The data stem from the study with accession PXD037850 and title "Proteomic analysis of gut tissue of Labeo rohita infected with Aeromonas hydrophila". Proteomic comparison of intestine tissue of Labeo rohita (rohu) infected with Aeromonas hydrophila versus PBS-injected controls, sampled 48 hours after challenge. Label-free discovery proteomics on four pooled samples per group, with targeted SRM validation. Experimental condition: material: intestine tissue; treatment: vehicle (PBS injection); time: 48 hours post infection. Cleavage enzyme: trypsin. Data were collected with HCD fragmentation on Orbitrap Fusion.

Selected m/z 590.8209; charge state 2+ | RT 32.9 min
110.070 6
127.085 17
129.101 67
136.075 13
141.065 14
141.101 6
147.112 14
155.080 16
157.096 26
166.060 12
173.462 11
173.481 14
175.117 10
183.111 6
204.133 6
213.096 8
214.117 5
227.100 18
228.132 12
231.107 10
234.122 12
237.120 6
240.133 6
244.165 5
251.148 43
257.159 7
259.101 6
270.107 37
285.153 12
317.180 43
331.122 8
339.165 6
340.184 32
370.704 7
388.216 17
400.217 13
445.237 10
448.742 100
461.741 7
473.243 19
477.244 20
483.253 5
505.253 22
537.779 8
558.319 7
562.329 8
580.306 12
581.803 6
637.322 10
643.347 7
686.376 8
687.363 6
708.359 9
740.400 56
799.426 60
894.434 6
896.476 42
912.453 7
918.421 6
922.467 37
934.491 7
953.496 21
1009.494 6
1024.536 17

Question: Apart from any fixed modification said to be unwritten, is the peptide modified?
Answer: Yes: oxidation on P6 and oxidation on P12.

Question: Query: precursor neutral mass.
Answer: 1179.627 Da = 2 × (m/z − 1.00728).

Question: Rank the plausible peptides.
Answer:
  GVAGPP(ox)GALGAP(ox)GK 90%

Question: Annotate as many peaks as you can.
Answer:
| m/z | ion |
|---|---|
| 448.74 | y10++ |
| 129.10 | a2 |
| 799.43 | y9 |
| 317.18 | y3 |
| 896.48 | y10 |
| 157.10 | b2 |
| 953.50 | y11 |
| 477.24 | b6-H2O |
| 388.22 | y4 |
| 127.09 | int. GP-CO |
| 1024.54 | y12 |
| 155.08 | int. GP |
| 147.11 | y1 |
| 400.22 | y9++ |
| 285.15 | b4 |
| 228.13 | b3 |
| 445.24 | y5 |
| 686.38 | y8 |
| 257.16 | a4 |
| 558.32 | y6 |
| 339.17 | int. AGPP(ox) |
| 204.13 | y2 |
| 483.25 | int. P(ox)GALGA |

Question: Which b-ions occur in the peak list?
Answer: b2, b3 and b4.

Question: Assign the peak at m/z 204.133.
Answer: That peak, m/z 204.133, is y2: the last 2 residues (GK), charge 1+.